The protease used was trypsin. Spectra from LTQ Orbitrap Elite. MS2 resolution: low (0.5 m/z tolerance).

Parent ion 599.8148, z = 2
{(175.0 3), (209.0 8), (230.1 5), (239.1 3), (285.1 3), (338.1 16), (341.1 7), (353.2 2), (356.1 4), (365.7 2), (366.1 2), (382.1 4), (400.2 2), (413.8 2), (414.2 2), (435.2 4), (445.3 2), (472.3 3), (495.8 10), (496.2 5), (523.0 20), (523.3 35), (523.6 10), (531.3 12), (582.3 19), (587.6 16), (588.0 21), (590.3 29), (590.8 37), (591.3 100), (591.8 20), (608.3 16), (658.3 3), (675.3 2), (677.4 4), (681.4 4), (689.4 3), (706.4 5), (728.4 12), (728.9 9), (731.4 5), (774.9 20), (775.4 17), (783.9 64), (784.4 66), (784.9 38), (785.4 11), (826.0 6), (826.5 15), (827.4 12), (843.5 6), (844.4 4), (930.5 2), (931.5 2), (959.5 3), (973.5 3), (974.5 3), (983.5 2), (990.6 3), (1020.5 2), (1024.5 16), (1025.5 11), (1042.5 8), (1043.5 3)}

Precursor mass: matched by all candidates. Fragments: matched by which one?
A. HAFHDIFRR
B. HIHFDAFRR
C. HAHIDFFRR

HAFHDIFRR (A). Looking at matched b and y ions, we get 12 for A, 3 for B and 7 for C.

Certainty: confident, 99%
Matched peaks: y1 (175.0), y5 (706.4), y6 (843.5), y7 (990.6), y7^2 (495.8), y8^2 (531.3), b2 (209.0), b3 (356.1), b5 (608.3), b8 (1024.5), y5-NH3 (689.4), y6-NH3 (826.5), y7-NH3 (973.5), b3-H2O (338.1), b5-H2O (590.3), precursor-H2O^2 (590.8), y6 isotope (844.4), b8 isotope (1025.5)